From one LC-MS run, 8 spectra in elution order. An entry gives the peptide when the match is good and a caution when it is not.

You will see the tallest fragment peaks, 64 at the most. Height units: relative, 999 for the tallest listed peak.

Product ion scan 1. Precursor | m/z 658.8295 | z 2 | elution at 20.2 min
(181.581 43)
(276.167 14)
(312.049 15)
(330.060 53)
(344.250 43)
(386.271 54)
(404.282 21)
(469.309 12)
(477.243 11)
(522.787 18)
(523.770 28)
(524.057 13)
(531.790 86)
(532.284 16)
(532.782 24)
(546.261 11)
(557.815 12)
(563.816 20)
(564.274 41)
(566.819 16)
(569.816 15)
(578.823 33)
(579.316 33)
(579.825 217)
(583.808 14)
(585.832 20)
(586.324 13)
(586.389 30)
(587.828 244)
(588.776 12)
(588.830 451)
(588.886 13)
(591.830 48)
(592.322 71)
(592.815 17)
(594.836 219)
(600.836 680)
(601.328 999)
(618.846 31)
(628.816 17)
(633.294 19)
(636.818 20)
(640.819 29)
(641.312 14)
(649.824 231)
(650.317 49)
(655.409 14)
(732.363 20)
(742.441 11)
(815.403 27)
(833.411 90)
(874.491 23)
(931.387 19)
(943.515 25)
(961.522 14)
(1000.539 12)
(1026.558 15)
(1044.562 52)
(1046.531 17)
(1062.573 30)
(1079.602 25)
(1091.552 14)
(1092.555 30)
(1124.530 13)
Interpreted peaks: 276.167: y2, 477.243: y4, 564.274: y5, 931.387: y8, 386.271: b1, 586.389: b3, 546.261: y5-H2O, 633.294: y6-H3PO4, 732.363: y7-H3PO4, 833.411: y8-H3PO4, 469.309: b2-H2O, 655.409: b4-H3PO4, 742.441: b5-H3PO4, 943.515: b7-H3PO4, 1044.562: b8-H3PO4, 1124.530: b8-H2O, 522.787: b8-H3PO4²⁺, 649.824: precursor-H2O²⁺, 650.317: precursor-NH3²⁺
Ranking: {"[TMT6plex]-RTVS[Phospho]SNSTR": "moderate", "[TMT6plex]-RTVSS[Phospho]NSTR": "very low", "[TMT6plex]-RTVSSNS[Phospho]TR": "very low"}
Taxon: Plasmodium falciparum

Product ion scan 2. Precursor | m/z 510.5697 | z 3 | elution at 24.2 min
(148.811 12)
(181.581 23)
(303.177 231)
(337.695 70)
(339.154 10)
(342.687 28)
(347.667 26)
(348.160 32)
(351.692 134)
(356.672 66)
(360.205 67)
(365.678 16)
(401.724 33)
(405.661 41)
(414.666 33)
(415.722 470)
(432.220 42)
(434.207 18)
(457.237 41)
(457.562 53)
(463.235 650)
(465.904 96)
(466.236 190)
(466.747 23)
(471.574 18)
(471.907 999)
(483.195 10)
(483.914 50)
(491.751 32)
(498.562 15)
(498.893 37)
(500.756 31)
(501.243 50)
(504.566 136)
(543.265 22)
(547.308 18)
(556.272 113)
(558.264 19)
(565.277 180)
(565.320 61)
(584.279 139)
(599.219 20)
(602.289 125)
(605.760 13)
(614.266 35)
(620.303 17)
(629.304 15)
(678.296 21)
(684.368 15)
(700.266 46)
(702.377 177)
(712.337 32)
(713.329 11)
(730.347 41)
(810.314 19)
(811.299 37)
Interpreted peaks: 303.177: y2, 432.220: y3, 599.219: y4, 700.266: y5, 414.666: y6²⁺, 483.195: y7²⁺, 565.320: b3, 702.377: b4, 351.692: b4²⁺, 415.722: b5²⁺, 614.266: b8²⁺, 678.296: b9²⁺, 501.243: y4-H3PO4, 602.289: y5-H3PO4, 730.347: y6-H3PO4, 810.314: y6-H2O, 811.299: y6-NH3, 365.678: y6-H3PO4²⁺, 405.661: y6-H2O²⁺, 434.207: y7-H3PO4²⁺, 547.308: b3-H2O, 684.368: b4-H2O, 342.687: b4-H2O²⁺, 457.237: b6-H2O²⁺, 500.756: b7-H3PO4²⁺, 565.277: b8-H3PO4²⁺, 629.304: b9-H3PO4²⁺, 504.566: precursor-H2O³⁺
Ranking: {"[TMT6plex]-TFSHQTS[Phospho]EQR": "very high"}
Calculated mass: 1528.6874 Da | Matched intensity: 42% | Taxon: Plasmodium falciparum | Residues the ladder does not order: T1-S3

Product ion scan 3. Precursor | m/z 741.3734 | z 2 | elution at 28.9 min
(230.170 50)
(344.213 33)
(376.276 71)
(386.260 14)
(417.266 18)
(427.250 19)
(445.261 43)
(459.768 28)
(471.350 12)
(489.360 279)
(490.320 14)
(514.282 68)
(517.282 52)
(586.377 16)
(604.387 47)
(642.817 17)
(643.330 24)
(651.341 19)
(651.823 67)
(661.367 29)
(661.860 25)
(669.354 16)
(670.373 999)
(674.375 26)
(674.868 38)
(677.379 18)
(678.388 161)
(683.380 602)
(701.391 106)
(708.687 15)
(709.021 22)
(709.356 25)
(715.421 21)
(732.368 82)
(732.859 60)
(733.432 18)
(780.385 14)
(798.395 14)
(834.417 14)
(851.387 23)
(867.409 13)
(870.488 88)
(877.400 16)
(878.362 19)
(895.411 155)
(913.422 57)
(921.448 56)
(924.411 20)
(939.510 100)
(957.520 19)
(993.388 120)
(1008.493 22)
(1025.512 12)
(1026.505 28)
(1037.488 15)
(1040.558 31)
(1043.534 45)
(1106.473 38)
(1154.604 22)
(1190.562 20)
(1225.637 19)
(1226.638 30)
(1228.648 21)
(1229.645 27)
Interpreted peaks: 376.276: y1, 489.360: y2, 604.387: y3, 733.432: y4, 870.488: y5, 1037.488: y6, 344.213: b1, 445.261: b2, 878.362: b5, 993.388: b6, 1106.473: b7, 471.350: y2-H2O, 586.377: y3-H2O, 715.421: y4-H2O, 939.510: y6-H3PO4, 1040.558: y7-H3PO4, 427.250: b2-H2O, 514.282: b3-H3PO4, 651.341: b4-H3PO4, 780.385: b5-H3PO4, 895.411: b6-H3PO4, 1008.493: b7-H3PO4, 417.266: a2, 732.368: precursor-H2O²⁺, 732.859: precursor-NH3²⁺, 230.170: intact tag
Ranking: {"[TMT6plex]-NTS[Phospho]HEDIK[TMT6plex]": "high"}
Calculated mass: 1480.7329 Da | Matched intensity: 35% | Taxon: Plasmodium falciparum | Residues the ladder does not order: none

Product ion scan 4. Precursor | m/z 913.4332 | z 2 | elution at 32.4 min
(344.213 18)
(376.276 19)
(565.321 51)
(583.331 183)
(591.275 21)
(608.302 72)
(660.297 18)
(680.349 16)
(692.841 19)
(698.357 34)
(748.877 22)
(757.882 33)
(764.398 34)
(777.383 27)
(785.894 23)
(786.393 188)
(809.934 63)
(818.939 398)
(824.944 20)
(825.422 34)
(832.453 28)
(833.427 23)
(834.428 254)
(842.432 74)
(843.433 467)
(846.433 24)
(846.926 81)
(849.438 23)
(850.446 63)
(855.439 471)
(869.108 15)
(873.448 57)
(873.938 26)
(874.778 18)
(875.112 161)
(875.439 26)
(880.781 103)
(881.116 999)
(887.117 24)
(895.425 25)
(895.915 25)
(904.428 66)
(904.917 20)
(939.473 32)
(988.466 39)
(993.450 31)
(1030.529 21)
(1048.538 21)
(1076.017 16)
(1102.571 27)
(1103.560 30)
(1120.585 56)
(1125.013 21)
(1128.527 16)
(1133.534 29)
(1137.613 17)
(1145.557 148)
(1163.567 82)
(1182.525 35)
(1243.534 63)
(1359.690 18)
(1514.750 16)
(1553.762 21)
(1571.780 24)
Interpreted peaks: 583.331: y5, 698.357: y6, 344.213: b1, 591.275: b3, 1243.534: b8, 565.321: y5-H2O, 680.349: y6-H2O, 1137.613: y10-H3PO4, 692.841: y12-H3PO4²⁺, 660.297: b4-H3PO4, 1030.529: b7-H3PO4, 1145.557: b8-H3PO4, 1359.690: b10-H3PO4, 748.877: b11-H3PO4²⁺, 1553.762: b12-H3PO4, 777.383: b12-H3PO4²⁺, 904.428: precursor-H2O²⁺, 904.917: precursor-NH3²⁺
Ranking: {"[TMT6plex]-NSC[Carbamidomethyl]S[Phospho]LTRDTIHGR": "moderate", "[TMT6plex]-NSC[Carbamidomethyl]SLT[Phospho]RDTIHGR": "very low"}
Taxon: Plasmodium falciparum

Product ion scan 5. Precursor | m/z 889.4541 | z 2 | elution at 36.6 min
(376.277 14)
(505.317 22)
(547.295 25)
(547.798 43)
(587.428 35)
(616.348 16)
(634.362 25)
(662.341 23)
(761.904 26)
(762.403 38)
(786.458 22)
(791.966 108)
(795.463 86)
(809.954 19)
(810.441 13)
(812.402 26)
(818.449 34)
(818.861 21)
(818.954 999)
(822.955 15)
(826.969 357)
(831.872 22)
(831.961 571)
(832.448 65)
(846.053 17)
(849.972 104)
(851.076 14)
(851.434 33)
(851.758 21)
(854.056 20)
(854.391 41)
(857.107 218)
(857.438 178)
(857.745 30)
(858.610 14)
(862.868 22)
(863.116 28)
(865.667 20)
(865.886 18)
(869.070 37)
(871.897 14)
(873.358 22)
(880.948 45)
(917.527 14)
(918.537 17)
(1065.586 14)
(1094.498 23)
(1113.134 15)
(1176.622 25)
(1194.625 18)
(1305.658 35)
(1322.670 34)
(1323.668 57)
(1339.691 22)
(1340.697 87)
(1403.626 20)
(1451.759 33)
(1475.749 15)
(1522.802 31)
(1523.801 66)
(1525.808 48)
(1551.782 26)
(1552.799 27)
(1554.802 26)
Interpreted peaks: 376.277: y1, 505.317: y2, 634.362: y3, 587.428: b1, 616.348: y3-H2O, 917.527: b4-H3PO4, 880.948: precursor-NH3²⁺
Ranking: {"[TMT6plex]-K[TMT6plex]C[Carbamidomethyl]TS[Phospho]EEEK[TMT6plex]": "low", "[TMT6plex]-K[TMT6plex]C[Carbamidomethyl]T[Phospho]SEEEK[TMT6plex]": "very low"}
Taxon: Plasmodium falciparum

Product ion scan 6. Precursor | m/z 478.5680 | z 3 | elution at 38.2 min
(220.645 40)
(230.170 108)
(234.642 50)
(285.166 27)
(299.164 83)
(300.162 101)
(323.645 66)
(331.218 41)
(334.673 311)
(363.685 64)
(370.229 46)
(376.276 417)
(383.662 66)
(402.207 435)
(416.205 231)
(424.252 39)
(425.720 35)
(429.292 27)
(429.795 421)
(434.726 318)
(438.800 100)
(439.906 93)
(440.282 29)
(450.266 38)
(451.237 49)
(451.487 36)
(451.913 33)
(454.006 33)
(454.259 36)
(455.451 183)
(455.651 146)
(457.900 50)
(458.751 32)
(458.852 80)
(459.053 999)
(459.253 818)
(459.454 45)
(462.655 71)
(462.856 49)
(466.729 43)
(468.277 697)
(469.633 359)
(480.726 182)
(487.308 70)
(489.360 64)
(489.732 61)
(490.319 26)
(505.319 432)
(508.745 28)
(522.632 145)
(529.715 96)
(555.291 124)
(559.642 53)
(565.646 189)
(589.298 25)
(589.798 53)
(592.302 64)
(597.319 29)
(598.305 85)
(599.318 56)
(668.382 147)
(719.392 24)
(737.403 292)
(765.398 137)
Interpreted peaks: 376.276: y1, 505.319: y2, 668.382: y3, 331.218: b1, 468.277: b2, 234.642: b2²⁺, 599.318: b3, 300.162: b3²⁺, 383.662: b4²⁺, 529.715: b6²⁺, 487.308: y2-H2O, 737.403: y4-H3PO4, 434.726: y5-H3PO4²⁺, 450.266: b2-H2O, 334.673: b4-H3PO4²⁺, 416.205: b5-H3PO4²⁺, 480.726: b6-H3PO4²⁺, 440.282: a2, 230.170: intact tag
Ranking: {"[TMT6plex]-THMS[Phospho]YEK[TMT6plex]": "very high"}
Calculated mass: 1432.6827 Da | Matched intensity: 39% | Taxon: Plasmodium falciparum | Residues the ladder does not order: none

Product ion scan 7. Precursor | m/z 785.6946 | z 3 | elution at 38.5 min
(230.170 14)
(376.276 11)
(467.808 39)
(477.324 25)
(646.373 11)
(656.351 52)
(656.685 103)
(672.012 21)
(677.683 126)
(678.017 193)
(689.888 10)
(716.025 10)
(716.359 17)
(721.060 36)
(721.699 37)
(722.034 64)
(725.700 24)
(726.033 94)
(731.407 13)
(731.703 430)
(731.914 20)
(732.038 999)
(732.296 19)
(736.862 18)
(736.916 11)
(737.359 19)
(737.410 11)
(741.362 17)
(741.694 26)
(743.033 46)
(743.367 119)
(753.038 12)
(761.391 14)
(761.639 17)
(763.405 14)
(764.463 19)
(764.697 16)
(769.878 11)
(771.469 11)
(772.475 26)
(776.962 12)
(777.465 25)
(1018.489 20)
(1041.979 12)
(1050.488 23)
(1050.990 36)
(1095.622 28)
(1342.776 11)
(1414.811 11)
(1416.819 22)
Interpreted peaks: 376.276: y1, 467.808: y4²⁺, 646.373: y7²⁺, 689.888: y8²⁺, 763.405: y9²⁺, 677.683: y13³⁺, 716.025: y14³⁺, 731.407: y9-CH4SO²⁺, 732.296: b6-H3PO4, 753.038: precursor-H3PO4³⁺, 230.170: intact tag, 678.017: y13³⁺+i, 716.359: y14³⁺+i, 731.914: y9-CH4SO²⁺+i
Ranking: {"[Acetyl]-S[Phospho]DFSRDM[Oxidation]SNNENSK[TMT6plex]K[TMT6plex]": "low", "[Acetyl]-SDFS[Phospho]RDM[Oxidation]SNNENSK[TMT6plex]K[TMT6plex]": "low"}
Taxon: Plasmodium falciparum

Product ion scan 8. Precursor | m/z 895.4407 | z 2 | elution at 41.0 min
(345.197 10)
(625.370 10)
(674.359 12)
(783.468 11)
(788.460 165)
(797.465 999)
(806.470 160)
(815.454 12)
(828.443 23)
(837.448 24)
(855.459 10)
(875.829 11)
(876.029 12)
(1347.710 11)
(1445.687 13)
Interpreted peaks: 1445.687: y7, 345.197: b1, 1347.710: y7-H3PO4, 674.359: y7-H3PO4²⁺
Ranking: {"[TMT6plex]-DTNS[Phospho]YK[TMT6plex]S[Phospho]K[TMT6plex]": "very low", "[TMT6plex]-DT[Phospho]NSYK[TMT6plex]S[Phospho]K[TMT6plex]": "very low", "[TMT6plex]-DT[Phospho]NS[Phospho]YK[TMT6plex]SK[TMT6plex]": "very low"}

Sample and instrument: Source organism: Plasmodium falciparum 3D7. Sample conditions: strain: 3D7 DiCre PP7-HA:loxP; material: schizonts (saponin-lysed parasite pellet); medium: RPMI 1640 with Albumax II in human erythrocytes; extract: SMOAC phosphopeptide enrichment, basic reversed-phase fractionation; tmt channels: vehicle (DMSO) vs rapamycin-induced PP7 disruption, 5 each; fraction: fraction 4. The protease used was trypsin. Measured on Orbitrap Eclipse (CID).